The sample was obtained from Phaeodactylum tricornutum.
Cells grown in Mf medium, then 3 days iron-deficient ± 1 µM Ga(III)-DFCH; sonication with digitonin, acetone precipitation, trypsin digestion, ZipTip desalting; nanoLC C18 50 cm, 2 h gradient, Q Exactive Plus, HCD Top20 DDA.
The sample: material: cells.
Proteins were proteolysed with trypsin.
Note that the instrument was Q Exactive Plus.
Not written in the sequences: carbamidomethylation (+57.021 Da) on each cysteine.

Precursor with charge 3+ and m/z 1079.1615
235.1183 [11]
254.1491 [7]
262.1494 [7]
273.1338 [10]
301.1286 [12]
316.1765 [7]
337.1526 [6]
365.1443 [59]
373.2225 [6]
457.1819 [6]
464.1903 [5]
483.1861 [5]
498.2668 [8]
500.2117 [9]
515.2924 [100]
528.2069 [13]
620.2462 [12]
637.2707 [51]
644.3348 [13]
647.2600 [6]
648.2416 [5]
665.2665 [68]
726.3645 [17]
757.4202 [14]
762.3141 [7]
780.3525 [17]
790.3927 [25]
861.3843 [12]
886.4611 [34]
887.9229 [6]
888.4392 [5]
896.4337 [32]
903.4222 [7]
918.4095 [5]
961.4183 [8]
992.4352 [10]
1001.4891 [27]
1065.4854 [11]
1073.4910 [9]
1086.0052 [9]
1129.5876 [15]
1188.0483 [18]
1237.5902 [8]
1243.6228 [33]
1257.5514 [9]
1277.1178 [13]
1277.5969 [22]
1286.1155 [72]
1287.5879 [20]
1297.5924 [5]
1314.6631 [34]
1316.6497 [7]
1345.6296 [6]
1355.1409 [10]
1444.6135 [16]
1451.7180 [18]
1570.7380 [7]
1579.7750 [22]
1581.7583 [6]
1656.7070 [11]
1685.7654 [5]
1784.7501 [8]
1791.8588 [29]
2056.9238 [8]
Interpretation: SNYYHPVGFSYEPDGAHANKDELEPGVSR, probability 99%
Molecular formula: C143H203N39O48; Monoisotopic mass: 3234.4643 Da; Precursor error: -0.5 ppm; Matched intensity: 85%; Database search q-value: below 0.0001; From protein: Iron starvation induced protein (ISIP3, B7G4H8); Location: 71-99; Organism: Phaeodactylum tricornutum; Precursor neutral mass: 3234.463 Da
Matched peaks: 515.29 is y5, 1286.12 is y24++, 665.27 is b5, 365.14 is b3, 637.27 is a5, 1314.66 is y12, 886.46 is y8, 1243.62 is y11, 896.43 is y17++, 1791.86 is y17, 1001.49 is y9, 790.39 is y15++, 1277.60 is y24-NH3++, 1579.78 is y15, 1451.72 is y13, 1188.05 is y22++, 726.36 is y13++, 1444.61 is b12, 1129.59 is y10, 757.42 is y7, 528.21 is b4, 644.33 is y6, 301.13 is int(YH), 861.38 is b7, 1065.49 is b9, 1656.71 is b14, 235.12 is int(HP), 273.13 is int(YH-CO), 1073.49 is parent-NH3+++, 500.21 is a4, 1086.01 is y20++, 1237.59 is y23++, 1784.75 is b16, 961.42 is b17++, 498.27 is y5-NH3, 254.15 is int(PVG), 262.15 is y2, 762.31 is b6, 887.92 is y17-NH3++, 1345.63 is y25-H2O++, 337.15 is a3, 647.26 is b5-H2O, 918.41 is b8, 464.19 is int(YYH), 648.24 is b5-NH3